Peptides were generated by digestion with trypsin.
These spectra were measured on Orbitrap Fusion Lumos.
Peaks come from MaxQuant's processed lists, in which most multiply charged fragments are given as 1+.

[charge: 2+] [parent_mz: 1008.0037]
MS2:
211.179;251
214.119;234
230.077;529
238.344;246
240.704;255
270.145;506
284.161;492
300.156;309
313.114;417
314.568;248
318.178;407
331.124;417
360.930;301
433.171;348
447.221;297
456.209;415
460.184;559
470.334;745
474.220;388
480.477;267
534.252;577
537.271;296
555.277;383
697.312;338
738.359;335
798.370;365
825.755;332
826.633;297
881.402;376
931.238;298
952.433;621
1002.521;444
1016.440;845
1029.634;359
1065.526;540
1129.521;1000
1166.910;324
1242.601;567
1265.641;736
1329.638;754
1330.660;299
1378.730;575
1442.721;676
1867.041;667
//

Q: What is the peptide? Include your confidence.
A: SSLADVLSILAM(+15.99)TYSENGK, 0.99

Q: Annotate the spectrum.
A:
y3	318.18
y4	447.22
y5	534.25
y6	697.31
y7	798.37
y9	1016.44
y10	1129.52
y11	1242.60
y12	1329.64
y13	1442.72
b5	474.22
y8-CH4SO	881.40
y9-CH4SO	952.43
y10-CH4SO	1065.53
y12-CH4SO	1265.64
y13-CH4SO	1378.73
b3-H2O	270.15
b5-H2O	456.21
b6-H2O	555.28
internal LAD	300.16
internal SEN-H2O	313.11
internal SEN	331.12

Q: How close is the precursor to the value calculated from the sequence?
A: The computed m/z is 1008.0037; the error is therefore 0.0 ppm.

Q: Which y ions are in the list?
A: y3, y4, y5, y6, y7, y9, y10, y11, y12 and y13.